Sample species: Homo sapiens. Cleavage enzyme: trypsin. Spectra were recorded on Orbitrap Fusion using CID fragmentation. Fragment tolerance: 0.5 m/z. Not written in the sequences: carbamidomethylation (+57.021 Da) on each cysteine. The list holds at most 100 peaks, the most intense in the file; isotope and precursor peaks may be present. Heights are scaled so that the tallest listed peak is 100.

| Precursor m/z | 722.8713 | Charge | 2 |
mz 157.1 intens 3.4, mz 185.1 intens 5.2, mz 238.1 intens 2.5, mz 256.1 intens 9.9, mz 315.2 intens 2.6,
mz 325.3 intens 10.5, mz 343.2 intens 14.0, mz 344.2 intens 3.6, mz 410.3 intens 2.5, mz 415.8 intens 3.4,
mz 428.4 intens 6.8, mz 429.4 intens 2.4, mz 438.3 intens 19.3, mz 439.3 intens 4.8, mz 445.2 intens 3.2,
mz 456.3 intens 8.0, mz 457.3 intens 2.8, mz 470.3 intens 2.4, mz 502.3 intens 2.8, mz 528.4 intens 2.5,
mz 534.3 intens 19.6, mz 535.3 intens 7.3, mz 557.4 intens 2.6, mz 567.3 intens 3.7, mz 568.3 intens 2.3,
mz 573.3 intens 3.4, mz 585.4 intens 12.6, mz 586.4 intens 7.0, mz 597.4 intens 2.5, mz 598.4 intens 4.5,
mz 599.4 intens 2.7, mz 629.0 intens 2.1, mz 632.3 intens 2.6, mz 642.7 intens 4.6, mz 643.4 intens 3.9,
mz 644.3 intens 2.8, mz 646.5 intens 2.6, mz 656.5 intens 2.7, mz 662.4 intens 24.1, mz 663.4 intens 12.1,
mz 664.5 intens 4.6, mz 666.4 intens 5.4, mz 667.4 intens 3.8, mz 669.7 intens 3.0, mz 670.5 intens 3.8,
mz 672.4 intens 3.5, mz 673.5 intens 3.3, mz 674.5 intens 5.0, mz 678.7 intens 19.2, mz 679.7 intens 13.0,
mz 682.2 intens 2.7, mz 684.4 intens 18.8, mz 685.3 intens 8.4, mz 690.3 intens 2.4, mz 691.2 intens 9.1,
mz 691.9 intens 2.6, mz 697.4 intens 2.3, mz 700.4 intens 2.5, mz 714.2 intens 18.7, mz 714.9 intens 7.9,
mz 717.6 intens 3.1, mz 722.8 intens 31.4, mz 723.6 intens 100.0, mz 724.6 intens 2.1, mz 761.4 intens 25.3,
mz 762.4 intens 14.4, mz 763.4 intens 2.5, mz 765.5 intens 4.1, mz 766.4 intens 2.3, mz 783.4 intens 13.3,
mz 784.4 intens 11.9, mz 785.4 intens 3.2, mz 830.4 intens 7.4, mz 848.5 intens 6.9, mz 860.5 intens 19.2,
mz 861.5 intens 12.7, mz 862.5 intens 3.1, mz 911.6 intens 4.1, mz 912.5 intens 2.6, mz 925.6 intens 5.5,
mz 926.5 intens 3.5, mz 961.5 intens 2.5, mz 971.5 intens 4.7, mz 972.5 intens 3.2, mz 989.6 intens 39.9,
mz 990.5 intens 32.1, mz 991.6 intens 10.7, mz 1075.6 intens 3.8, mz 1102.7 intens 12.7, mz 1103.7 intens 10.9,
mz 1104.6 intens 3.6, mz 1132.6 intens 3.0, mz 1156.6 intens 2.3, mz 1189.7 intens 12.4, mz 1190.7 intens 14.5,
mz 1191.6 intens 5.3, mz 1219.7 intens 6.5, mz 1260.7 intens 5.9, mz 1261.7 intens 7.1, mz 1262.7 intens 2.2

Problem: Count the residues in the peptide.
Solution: 14 amino acid residues.

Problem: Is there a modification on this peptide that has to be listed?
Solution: Yes, it carries oxidation on M11.

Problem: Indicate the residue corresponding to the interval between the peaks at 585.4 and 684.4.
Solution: Observed 99.0, residue mass 99.1, matched to valine (V).

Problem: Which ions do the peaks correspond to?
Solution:
mz,ion
534.3,y5
662.4,y6 +K
761.4,y7 +V
860.5,y8 +V
989.6,y9 +E
1102.7,y10 +I
1189.7,y11 +S
1260.7,y12 +A
185.1,b2 +SP
256.1,b3 +A
343.2,b4 +S
456.3,b5 +I
585.4,b6 +E
684.4,b7 +V
783.4,b8 +V
911.6,b9 +K
971.5,y9-H2O
238.1,b3-H2O
325.3,b4-H2O
438.3,b5-H2O
567.3,b6-H2O
666.4,b7-H2O
765.5,b8-H2O
157.1,a2
315.2,a4
428.4,a5
557.4,a6
714.2,p-H2O++
439.3,b5-H2O M+1
457.3,b5 M+1
535.3,y5 M+1
663.4,y6 M+1
685.3,b7 M+1
762.4,y7 M+1
766.4,b8-H2O M+1
861.5,y8 M+1
912.5,b9 M+1
990.5,y9 M+1
1103.7,y10 M+1

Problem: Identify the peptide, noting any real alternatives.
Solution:
* SPASIEVVKPM(ox)EAA - firm, 99%

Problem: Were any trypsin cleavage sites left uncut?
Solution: There are none.

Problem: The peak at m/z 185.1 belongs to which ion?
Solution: m/z 185.1 is due to b2, that is, the first 2 residues (SP), charge 1+.